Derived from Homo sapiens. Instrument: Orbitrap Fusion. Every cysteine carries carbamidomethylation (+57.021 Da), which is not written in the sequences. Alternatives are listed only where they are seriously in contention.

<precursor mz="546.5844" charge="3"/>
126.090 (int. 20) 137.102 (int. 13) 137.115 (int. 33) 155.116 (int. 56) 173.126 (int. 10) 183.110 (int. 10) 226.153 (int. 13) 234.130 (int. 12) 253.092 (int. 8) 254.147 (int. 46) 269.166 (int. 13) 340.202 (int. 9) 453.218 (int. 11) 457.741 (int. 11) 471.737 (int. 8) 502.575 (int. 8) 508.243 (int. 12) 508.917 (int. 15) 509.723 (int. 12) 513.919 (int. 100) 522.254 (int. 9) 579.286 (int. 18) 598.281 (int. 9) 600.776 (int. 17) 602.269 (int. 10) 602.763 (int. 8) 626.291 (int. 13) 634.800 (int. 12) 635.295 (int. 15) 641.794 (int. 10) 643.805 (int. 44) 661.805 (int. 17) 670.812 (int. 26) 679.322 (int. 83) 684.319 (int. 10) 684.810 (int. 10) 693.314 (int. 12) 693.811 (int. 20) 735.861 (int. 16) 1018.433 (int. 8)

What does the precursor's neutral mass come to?
1636.731 Da, obtained as 3 × (m/z − 1.00728).

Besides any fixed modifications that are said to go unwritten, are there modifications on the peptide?
Yes, this peptide has phosphorylation on S1, a heavy SILAC label on R6 and a heavy SILAC label on K13.

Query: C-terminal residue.
Lysine, K.

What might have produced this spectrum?
1) S[+79.9663]LAEQR[+10.0083]QHEEANK[+8.0142] (99%)

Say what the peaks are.
513.919 (precursor-H3PO4+++), 679.322 (y11++), 254.147 (b3-H3PO4), 643.805 (y10++), 137.115 (y1-H2O), 670.812 (y11-NH3++), 579.286 (y9++), 600.776 (b10-H3PO4++), 735.861 (y12++), 635.295 (y10-NH3++), 269.166 (y2), 634.800 (y10-H2O++), 693.314 (b12-H3PO4++), 453.218 (y11+++), 183.110 (b2-H3PO4), 340.202 (y3), 598.281 (y5), 253.092 (a2), 471.737 (b8-H3PO4++)